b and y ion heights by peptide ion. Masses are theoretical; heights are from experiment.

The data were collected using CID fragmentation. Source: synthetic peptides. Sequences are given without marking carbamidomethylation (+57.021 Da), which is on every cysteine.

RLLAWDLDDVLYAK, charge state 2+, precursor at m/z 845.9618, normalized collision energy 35
270.1924=1 <b2>
381.2133=31 <y3>
383.2765=3 <b3>
412.2134=1 <y7++>
434.7556=1 <b7++>
454.3136=6 <b4>
468.7555=1 <y8++>
492.2691=2 <b8++>
494.2973=15 <y4>
526.2689=1 <y9++>
549.7825=9 <b9++>
593.3657=52 <y5>
599.3168=11 <b10++>
619.3086=1 <y10++>
640.3929=13 <b5>
654.8271=1 <y11++>
655.8588=5 <b11++>
708.3926=40 <y6>
711.3692=6 <y12++>
737.3904=4 <b12++>
755.4199=69 <b6>
772.9090=5 <b13++>
823.4196=12 <y7>
868.5040=8 <b7>
936.5037=42 <y8>
983.5309=52 <b8>
1051.5306=6 <y9>
1098.5579=100 <b9>
1197.6262=53 <b10>
1237.6100=4 <y10>
1308.6471=2 <y11>
1310.7103=77 <b11>
1421.7311=2 <y12>
1473.7737=41 <b12>
1534.8152=3 <y13>
1544.8108=27 <b13>

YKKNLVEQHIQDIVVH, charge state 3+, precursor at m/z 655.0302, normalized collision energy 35
234.1525=1 <y4++>
255.1452=6 <y2>
292.1656=9 <b2>
354.2136=3 <y3>
373.7316=1 <b6++>
412.2372=1 <y7++>
420.2605=1 <b3>
438.2529=1 <b7++>
467.2976=7 <y4>
480.7667=5 <y8++>
502.2822=1 <b8++>
534.3035=2 <b4>
544.7960=5 <y9++>
570.8116=13 <b9++>
582.3246=4 <y5>
609.3173=6 <y10++>
627.3537=20 <b10++>
647.3875=2 <b5>
691.3830=3 <b11++>
710.3832=11 <y6>
715.3936=3 <y12++>
746.4559=5 <b6>
748.8964=10 <b12++>
772.4150=25 <y13++>
805.4385=15 <b13++>
823.4672=12 <y7>
836.4625=66 <y14++>
854.9727=40 <b14++>
875.4985=13 <b7>
900.5099=1 <y15++>
904.5069=100 <b15++>
960.5261=3 <y8>
1003.5571=2 <b8>
1088.5847=1 <y9>
1140.6160=1 <b9>
1217.6273=1 <y10>
1253.7001=1 <b10>
1316.6957=1 <y11>
1381.7587=1 <b11>
1429.7798=1 <y12>
1543.8228=1 <y13>
1609.8696=1 <b13>

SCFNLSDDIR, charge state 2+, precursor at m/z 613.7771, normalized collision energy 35
175.1190=1 <y1>
248.0699=20 <b2>
288.2030=21 <y2>
303.1481=1 <y5++>
395.1384=8 <b3>
403.2299=5 <y3>
416.7116=1 <y7++>
490.2458=3 <y8++>
509.1813=10 <b4>
518.2569=15 <y4>
570.2611=6 <y9++>
605.2889=100 <y5>
622.2654=16 <b5>
709.2974=4 <b6>
718.3730=24 <y6>
824.3243=3 <b7>
832.4159=36 <y7>
939.3513=13 <b8>
979.4843=65 <y8>
1052.4353=5 <b9>

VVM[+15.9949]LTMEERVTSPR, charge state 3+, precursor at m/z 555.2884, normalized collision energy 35
175.1190=6 <y1>
199.1441=8 <b2>
272.1717=37 <y2>
280.1635=1 <y5++>
346.1795=10 <b3>
358.2141=4 <y6++>
359.2037=4 <y3>
422.7354=10 <y7++>
459.2636=5 <b4>
460.2514=8 <y4>
487.2567=8 <y8++>
559.3198=1 <y5>
560.3112=2 <b5>
602.8069=3 <b10++>
603.3008=21 <y10++>
653.3307=13 <b11++>
659.8428=25 <y11++>
691.3517=5 <b6>
696.8467=4 <b12++>
715.4210=1 <y6>
733.3605=100 <y12++>
745.3731=6 <b13++>
782.8947=5 <y13++>
820.3943=2 <b7>
844.4636=1 <y7>
949.4369=1 <b8>
973.5061=1 <y8>
1105.5381=1 <b9>
1318.6783=1 <y11>

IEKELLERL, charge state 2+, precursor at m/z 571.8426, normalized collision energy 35
243.1339=10 <b2>
288.2030=8 <y2>
307.1814=1 <b5++>
322.2105=1 <y5++>
363.7234=1 <b6++>
371.2289=7 <b3>
386.7318=1 <y6++>
417.2456=15 <y3>
428.2448=1 <b7++>
450.7793=100 <y7++>
500.2715=21 <b4>
506.2953=58 <b8++>
515.3006=31 <y8++>
530.3297=28 <y4>
613.3555=9 <b5>
643.4138=44 <y5>
726.4396=7 <b6>
772.4564=55 <y6>
855.4822=3 <b7>
900.5513=25 <y7>
1011.5833=1 <b8>
1029.5939=3 <y8>

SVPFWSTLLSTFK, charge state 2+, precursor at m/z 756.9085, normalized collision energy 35
284.1605=1 <b3>
294.1812=1 <y2>
395.2289=1 <y3>
405.2420=1 <y7++>
431.2289=1 <b4>
448.7580=1 <y8++>
482.2609=2 <y4>
595.3450=1 <y5>
615.3319=1 <y10++>
617.3082=1 <b5>
663.8583=100 <y11++>
704.3402=2 <b6>
708.4291=1 <y6>
713.3925=2 <y12++>
809.4767=2 <y7>
896.5088=3 <y8>
918.4720=1 <b8>
1031.5560=1 <b9>
1082.5880=1 <y9>
1118.5880=1 <b10>
1229.6565=1 <y10>
1326.7092=2 <y11>
1366.7042=1 <b12>

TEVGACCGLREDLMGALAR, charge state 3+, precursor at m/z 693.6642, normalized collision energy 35
231.0975=19 <b2>
244.1530=1 <y5++>
246.1561=3 <y2>
330.1660=8 <b3>
359.2401=8 <y3>
366.2153=1 <y7++>
387.1874=3 <b4>
430.2773=9 <y4>
458.2245=6 <b5>
487.2987=28 <y5>
488.2500=11 <y9++>
552.7499=8 <b10++>
566.3006=14 <y10++>
617.2712=100 <b11++>
618.2552=53 <b6>
618.3392=53 <y6>
731.3267=34 <b13++>
731.3687=34 <y13++>
731.4233=34 <y7>
778.2858=7 <b7>
796.8469=15 <b14++>
811.3840=38 <y14++>
825.3577=17 <b15++>
835.3073=13 <b8>
846.4502=21 <y8>
846.9026=21 <y15++>
860.8762=10 <b16++>
917.4182=9 <b17++>
948.3914=12 <b9>
952.9368=4 <b18++>
975.4928=11 <y9>
989.4688=7 <y18++>
1104.4924=2 <b10>
1131.5939=2 <y10>
1233.5350=2 <b11>
1244.6780=1 <y11>
1301.6995=1 <y12>
1348.5620=1 <b12>
1461.6461=1 <b13>
1461.7301=1 <y13>

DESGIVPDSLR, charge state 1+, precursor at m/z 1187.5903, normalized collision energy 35
332.1089=1 <b3>
375.2350=17 <y3>
389.1303=1 <b4>
490.2620=1 <y4>
502.2144=1 <b5>
587.3148=6 <y5>
601.2828=1 <b6>
686.3832=2 <y6>
698.3356=1 <b7>
799.4672=2 <y7>
813.3625=1 <b8>
856.4887=4 <y8>
900.3945=1 <b9>
943.5208=45 <y9>
1013.4786=1 <b10>
1072.5634=100 <y10>

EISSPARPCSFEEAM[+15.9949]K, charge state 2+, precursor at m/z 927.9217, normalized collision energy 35
294.1482=15 <y2>
330.1660=6 <b3>
365.1853=29 <y3>
494.2279=29 <y4>
509.2044=5 <y8++>
514.2507=4 <b5>
543.2559=4 <b10++>
557.7308=3 <y9++>
585.2878=5 <b6>
623.2705=12 <y5>
671.2999=4 <y11++>
681.3113=19 <b12++>
719.8263=34 <y12++>
741.3890=77 <b7>
745.8326=37 <b13++>
763.3423=23 <y13++>
770.3389=13 <y6>
781.3512=60 <b14++>
806.8583=71 <y14++>
838.4418=18 <b8>
854.8689=27 <b15++>
857.3710=15 <y7>
863.4004=82 <y15++>
998.4724=18 <b9>
1017.4016=2 <y8>
1085.5044=23 <b10>
1114.4543=56 <y9>
1232.5729=38 <b11>
1270.5554=12 <y10>
1341.5925=4 <y11>
1361.6155=100 <b12>
1438.6454=14 <y12>
1490.6581=77 <b13>
1525.6774=4 <y13>
1561.6952=63 <b14>
1612.7094=5 <y14>
1708.7306=14 <b15>

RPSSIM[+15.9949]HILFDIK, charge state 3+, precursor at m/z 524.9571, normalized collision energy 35
147.1128=1 <y1>
171.1002=1 <b3++>
254.1611=1 <b2>
260.1969=18 <y2>
271.1583=1 <b5++>
318.1918=1 <y5++>
341.1932=1 <b3>
344.6760=1 <b6++>
374.7338=1 <y6++>
375.2238=1 <y3>
413.2054=8 <b7++>
428.2252=1 <b4>
443.2633=1 <y7++>
469.7475=13 <b8++>
516.7809=1 <y8++>
541.3093=1 <b5>
573.3230=1 <y9++>
599.8237=2 <b10++>
616.8390=1 <y10++>
635.3763=7 <y5>
657.3372=100 <b11++>
660.3550=1 <y11++>
688.3447=3 <b6>
708.8814=1 <y12++>
713.8792=2 <b12++>
748.4603=2 <y6>
825.4036=3 <b7>
885.5193=1 <y7>
938.4877=1 <b8>
1032.5547=1 <y8>
1051.5717=1 <b9>
1198.6401=1 <b10>
1313.6671=1 <b11>